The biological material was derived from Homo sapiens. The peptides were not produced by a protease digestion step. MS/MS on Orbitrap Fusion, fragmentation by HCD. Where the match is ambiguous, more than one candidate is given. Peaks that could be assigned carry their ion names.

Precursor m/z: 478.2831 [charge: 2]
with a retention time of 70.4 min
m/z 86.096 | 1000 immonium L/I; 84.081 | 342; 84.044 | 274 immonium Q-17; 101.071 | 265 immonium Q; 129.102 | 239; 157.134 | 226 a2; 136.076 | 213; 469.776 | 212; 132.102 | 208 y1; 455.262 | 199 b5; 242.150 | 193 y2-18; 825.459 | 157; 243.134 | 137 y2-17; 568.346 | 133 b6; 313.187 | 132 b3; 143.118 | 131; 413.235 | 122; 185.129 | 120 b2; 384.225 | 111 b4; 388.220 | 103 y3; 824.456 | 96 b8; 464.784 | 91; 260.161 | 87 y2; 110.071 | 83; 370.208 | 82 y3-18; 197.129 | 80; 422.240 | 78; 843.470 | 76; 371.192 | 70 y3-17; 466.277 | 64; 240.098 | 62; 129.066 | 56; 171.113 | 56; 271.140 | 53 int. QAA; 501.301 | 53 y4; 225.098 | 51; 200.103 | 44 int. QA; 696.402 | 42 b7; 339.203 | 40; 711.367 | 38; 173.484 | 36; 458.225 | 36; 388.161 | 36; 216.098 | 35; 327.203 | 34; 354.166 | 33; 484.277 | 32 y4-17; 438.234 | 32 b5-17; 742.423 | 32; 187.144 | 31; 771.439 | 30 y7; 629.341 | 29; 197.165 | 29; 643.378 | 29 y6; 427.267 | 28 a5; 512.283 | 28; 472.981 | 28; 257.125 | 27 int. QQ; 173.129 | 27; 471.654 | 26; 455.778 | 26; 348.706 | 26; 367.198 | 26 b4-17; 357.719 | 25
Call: ALQAAIQQL
Confidence: 99%
Modified residues: none | Elemental formula: C42H74N12O13 | Share of listed intensity explained: 59% | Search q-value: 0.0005